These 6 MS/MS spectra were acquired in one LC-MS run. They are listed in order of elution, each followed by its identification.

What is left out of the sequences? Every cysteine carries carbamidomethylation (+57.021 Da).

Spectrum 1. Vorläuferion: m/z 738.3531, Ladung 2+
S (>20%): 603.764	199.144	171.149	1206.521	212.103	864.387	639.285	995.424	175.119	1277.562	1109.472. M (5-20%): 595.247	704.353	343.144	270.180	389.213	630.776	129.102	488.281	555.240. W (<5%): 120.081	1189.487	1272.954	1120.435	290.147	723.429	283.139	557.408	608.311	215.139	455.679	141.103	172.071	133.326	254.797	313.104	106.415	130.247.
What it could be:
1. VVAPNMCSEVVDR | 0.99
PTMs: only the fixed ones
Molecular formula: C60H102N18O21S2
Backbone bonds with an ion: 10 of 12
Order not shown by the fragments: S8-E9
Annotation: y10²⁺ (603.764), b2 (199.144), a2 (171.149), y10 (1206.521), PN internal (212.103), y7 (864.387), y11²⁺ (639.285), y8 (995.424), y1 (175.119), y11 (1277.562), y9 (1109.472), y10-NH3²⁺ (595.247), y6 (704.353), PNM internal (343.144), b3 (270.180), y3 (389.213), y11-NH3²⁺ (630.776), y4 (488.281), y9²⁺ (555.240), y10-NH3 (1189.487), y2 (290.147), APN internal (283.139)

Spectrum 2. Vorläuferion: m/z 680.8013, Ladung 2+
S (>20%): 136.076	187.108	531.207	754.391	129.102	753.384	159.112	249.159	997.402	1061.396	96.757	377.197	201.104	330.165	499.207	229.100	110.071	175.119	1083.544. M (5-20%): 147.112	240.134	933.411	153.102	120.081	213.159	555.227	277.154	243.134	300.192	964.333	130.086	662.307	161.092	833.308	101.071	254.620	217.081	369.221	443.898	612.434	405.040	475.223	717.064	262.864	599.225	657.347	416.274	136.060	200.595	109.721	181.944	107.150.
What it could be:
1. SVIPMYDM(+15.99)GGM(+15.99)K | 0.90
PTMs: oxidation on M8 and oxidation on M11
Molecular formula: C57H93N13O19S3
Backbone bonds with an ion: 5 of 11
Order not shown by the fragments: S1-V2, P4-M5, Y6-D7, M8-M11
Annotation: imm Y (136.076), b2 (187.108), y9²⁺ (531.207), y1-H2O (129.102), a2 (159.112), y9-CH4SO (997.402), y9 (1061.396), y9-CH4SO²⁺ (499.207), y1 (147.112), y5 (555.227), b3 (300.192), y1-NH3 (130.086), y7 (833.308)

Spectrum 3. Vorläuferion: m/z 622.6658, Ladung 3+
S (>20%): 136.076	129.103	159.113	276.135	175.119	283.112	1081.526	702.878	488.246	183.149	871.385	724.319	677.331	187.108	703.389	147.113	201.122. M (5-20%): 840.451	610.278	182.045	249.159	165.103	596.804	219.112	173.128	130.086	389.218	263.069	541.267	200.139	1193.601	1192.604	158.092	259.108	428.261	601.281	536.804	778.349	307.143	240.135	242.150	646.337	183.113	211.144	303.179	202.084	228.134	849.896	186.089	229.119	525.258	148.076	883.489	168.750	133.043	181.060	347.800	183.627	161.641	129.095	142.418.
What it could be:
1. SVFQLVNSSVKPSSVCK | 0.90
PTMs: only the fixed ones
Molecular formula: C81H136N22O26S
Backbone bonds with an ion: 7 of 16
Order not shown by the fragments: S1-V2, F3-Q4, N7-K11, P12-V15
Annotation: y1-H2O (129.103), a2 (159.113), y13²⁺ (702.878), y6 (677.331), b2 (187.108), y1 (147.113), y15²⁺ (840.451), y11²⁺ (596.804), y1-NH3 (130.086), FQL internal (389.218), y11 13C (1193.601), y11 (1192.604), y2 (307.143), y12²⁺ (646.337), imm C(cam) (133.043)

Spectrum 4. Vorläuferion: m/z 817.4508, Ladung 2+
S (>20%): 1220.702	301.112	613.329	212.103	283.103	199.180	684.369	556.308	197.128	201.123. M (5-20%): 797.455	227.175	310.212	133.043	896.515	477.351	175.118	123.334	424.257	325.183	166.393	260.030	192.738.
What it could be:
1. EGNLPNIVIAGPPGTGK | 0.90
PTMs: none
Molecular formula: C72H120N20O23
Backbone bonds with an ion: 7 of 16
Order not shown by the fragments: E1-N3, P5-I7, P12-K17
Annotation: y13 (1220.702), b3 (301.112), y7 (613.329), PN internal (212.103), b3-H2O (283.103), y8 (684.369), y6 (556.308), y9 (797.455), y10 (896.515), PNIV internal (424.257)

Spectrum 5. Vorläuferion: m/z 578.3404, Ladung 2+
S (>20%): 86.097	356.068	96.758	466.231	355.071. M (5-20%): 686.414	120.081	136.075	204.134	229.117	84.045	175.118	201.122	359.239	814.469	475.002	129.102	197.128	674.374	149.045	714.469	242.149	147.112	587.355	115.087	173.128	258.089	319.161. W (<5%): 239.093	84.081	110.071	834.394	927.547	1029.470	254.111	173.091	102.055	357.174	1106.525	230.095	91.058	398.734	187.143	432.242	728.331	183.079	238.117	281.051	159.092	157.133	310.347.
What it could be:
1. IDIQVLDALR | 0.99
PTMs: none
Molecular formula: C51H90N14O16
Backbone bonds with an ion: 6 of 9
Order not shown by the fragments: I1-D2, L6-D7, A8-L9
Annotation: imm L/I (86.097), y6 (686.414), b2 (229.117), imm Q-NH3 (84.045), y1 (175.118), a2 (201.122), y3 (359.239), y7 (814.469), y5 (587.355), y8 (927.547), DIQ internal (357.174), y7-H2O²⁺ (398.734)

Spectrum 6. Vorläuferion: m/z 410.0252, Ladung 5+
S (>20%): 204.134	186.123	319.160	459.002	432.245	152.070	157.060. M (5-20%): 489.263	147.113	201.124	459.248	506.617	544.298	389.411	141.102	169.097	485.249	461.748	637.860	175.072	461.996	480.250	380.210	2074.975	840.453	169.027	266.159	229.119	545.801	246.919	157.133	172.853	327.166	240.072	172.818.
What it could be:
1. NVSDIDKALLHATHVIDGK | 0.99
PTMs: none
Molecular formula: C89H148N26O29
Backbone bonds with an ion: 10 of 18
Order not shown by the fragments: N1-I5, D6-K7, A8-L9, A12-H14
Annotation: y2 (204.134), a2 (186.123), y3 (319.160), y4 (432.245), y9²⁺ (489.263), y1 (147.113), DI-CO internal (201.124), y14³⁺ (506.617), y12²⁺ (637.860), y9-H2O²⁺ (480.250), y8 (840.453), y5²⁺ (266.159), DI internal (229.119), y10²⁺ (545.801)

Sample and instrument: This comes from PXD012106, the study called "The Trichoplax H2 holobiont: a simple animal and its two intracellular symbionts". Derived from Trichoplax sp. H2. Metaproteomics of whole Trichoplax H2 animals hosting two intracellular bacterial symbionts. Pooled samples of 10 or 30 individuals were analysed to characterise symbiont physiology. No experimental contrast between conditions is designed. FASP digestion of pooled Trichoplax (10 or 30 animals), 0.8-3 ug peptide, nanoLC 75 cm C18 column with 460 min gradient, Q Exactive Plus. Conditions of this sample: material: whole animals. enzyme=trypsin. Fragmentation was done with HCD.